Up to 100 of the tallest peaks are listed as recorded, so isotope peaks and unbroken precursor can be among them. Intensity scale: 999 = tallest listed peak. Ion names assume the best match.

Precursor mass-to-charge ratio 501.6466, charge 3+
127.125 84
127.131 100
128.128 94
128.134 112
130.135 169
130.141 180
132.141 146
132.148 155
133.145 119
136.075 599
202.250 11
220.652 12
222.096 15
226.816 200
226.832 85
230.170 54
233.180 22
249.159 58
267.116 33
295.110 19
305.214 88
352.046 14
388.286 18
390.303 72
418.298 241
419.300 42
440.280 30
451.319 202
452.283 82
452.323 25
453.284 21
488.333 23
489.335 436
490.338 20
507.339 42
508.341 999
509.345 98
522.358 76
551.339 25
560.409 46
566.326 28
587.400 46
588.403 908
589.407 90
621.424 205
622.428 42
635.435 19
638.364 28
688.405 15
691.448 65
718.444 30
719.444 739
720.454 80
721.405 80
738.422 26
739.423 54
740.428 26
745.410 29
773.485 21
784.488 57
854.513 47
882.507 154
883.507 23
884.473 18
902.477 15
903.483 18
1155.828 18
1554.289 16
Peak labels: 127.13 reporter ion; 127.13 reporter ion; 128.13 reporter ion; 128.13 reporter ion; 130.14 reporter ion; 130.14 reporter ion; 132.14 reporter ion; 132.15 reporter ion; 133.15 reporter ion; 136.08 imm Y; 267.12 MY-CO internal; 295.11 MY internal; 305.21 tag ion; 390.30 a_1; 418.30 b_1; 419.30 b_1 M+1; 451.32 y_1; 452.32 y_1 M+1; 489.34 b_2; 490.34 b_2 M+1; 508.34 y_2; 509.35 y_2 M+1; 560.41 a_3; 588.40 b_3; 589.41 b_3 M+1; 621.42 y_3; 622.43 y_3 M+1; 691.45 a_4; 719.44 b_4; 784.49 y_4; 854.51 a_5; 882.51 b_5; 883.51 b_5 M+1
Suggested sequence: [TMTpro]-IAVMYLGK[TMTpro]
Conf.: high, 99%
Other candidates: none close
PTMs: a TMTpro tag on the N-terminus and a TMTpro tag on K8; Molecular formula: C58[13C]14H121N11[15N]4O16S; Theoretical neutral mass: 1501.9188 Da; Backbone bonds with an ion: 7 of 7; Protein match: Oligopeptide ABC transporter, ATP-binding protein (appF, Q6ML32); Residues: 228-235; Organism: Bdellovibrio bacteriovorus; Precursor neutral mass: 1501.918 Da

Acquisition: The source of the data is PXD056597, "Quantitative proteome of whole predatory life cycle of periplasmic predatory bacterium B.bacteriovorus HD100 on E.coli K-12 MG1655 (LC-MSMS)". Organism(s): Bdellovibrio bacteriovorus HD100. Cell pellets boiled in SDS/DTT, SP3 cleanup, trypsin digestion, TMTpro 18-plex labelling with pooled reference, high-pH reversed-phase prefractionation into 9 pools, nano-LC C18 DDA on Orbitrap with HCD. Peptides were generated by digestion with trypsin. MS/MS acquired on Orbitrap Fusion Lumos.